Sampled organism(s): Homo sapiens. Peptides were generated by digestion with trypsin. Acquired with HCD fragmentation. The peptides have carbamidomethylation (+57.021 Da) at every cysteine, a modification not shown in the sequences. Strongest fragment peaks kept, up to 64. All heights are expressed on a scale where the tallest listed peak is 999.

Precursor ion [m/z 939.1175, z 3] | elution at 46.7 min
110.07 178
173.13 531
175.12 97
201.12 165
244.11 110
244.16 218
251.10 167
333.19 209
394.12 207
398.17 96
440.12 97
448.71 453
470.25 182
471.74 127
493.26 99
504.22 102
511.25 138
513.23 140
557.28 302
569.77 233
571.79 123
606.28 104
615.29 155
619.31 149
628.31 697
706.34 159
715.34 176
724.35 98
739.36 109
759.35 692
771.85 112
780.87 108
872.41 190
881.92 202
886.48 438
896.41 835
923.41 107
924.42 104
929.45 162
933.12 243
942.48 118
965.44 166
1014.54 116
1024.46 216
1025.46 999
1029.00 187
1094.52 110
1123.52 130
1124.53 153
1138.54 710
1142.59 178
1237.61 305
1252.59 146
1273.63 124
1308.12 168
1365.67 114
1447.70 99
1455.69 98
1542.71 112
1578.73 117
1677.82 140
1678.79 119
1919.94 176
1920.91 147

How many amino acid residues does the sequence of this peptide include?
The peptide is 25 residues long.

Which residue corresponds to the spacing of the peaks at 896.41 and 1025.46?
A gap of 129.05 fits glutamate (E), residue mass 129.04.

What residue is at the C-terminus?
Arginine, symbol R.

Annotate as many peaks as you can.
[(175.12, "y1+ +R"), (333.19, "y3+ +GT"), (470.25, "y4+ +H"), (557.28, "y5+ +S"), (628.31, "y6+ +A"), (759.35, "y7+ +M"), (896.41, "y8+ +H"), (448.71, "y8++"), (1025.46, "y9+ +E"), (513.23, "y9++"), (1138.54, "y10+ +I"), (569.77, "y10++"), (1237.61, "y11+ +V"), (619.31, "y11++"), (1455.69, "y13+ +SM"), (1542.71, "y14+ +S"), (771.85, "y14++"), (965.44, "y17++ +QQM"), (1308.12, "y23++"), (872.41, "y23+++"), (201.12, "b2+ +SI"), (886.48, "b8+"), (1014.54, "b9+ +Q"), (1142.59, "b10+ +Q"), (1273.63, "b11+ +M"), (1447.70, "b13+ +SS"), (724.35, "b13++"), (1578.73, "b14+ +M"), (1677.82, "b15+ +V"), (1919.94, "b17+ +IE"), (1029.00, "b18++ +H"), (1094.52, "b19++ +M"), (504.22, "y9-H2O++"), (715.34, "b13-H2O++"), (780.87, "b14-H2O++"), (173.13, "a2+"), (933.12, "prec-H2O+++"), (110.07, "Imm-H")]

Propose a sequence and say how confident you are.
SIPLRGFDQQMSSMVIEHMASHGTR
Posterior probability: 99%
Probable second peptide in the scan: LPDGQLQVTWEDSTTGK/2 at m/z 937.96, with y5+ 493.26, b5+ 511.25, y8+ 923.41, y9+ 1024.46, y10+ 1123.52